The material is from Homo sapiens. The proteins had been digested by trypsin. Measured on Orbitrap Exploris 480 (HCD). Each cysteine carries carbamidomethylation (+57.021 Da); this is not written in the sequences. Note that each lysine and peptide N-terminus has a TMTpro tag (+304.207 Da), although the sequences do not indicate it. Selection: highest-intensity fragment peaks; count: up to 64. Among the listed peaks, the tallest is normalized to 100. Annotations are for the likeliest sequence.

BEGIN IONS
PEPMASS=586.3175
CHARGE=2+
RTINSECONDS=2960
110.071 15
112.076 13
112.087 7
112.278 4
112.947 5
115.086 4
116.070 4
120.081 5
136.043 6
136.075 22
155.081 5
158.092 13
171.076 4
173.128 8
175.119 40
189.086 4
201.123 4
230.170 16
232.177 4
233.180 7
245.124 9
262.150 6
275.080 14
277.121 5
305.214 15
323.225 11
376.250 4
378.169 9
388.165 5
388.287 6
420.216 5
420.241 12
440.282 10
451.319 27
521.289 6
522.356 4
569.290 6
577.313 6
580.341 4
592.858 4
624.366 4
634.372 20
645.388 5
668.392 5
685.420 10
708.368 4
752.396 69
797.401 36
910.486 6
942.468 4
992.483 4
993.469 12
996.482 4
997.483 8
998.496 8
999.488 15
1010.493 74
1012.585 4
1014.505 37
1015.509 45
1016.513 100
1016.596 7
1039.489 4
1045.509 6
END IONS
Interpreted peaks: 175.119 y1, 262.150 y2, 752.396 y6, 420.241 b1, 521.289 b2, 634.372 b3, 797.401 b4, 910.486 b5, 158.092 y1-NH3, 245.124 y2-NH3, 577.313 parent-H2O^2, 378.169 internal TLM[Dioxidation], 112.087 R-NH3 immonium, 305.214 whole tag
Sequence: DTLM[Dioxidation]ISR
P(correct): 90%
Other possibilities: none close
Modifications: dioxidation on M4
Formula: C42[13C]7H87N11[15N]2O17S
Precursor mass error: -3.0 ppm
Matched intensity: 30%
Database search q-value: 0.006
Measured neutral mass: 1170.620 Da
Stretches of unproven order: none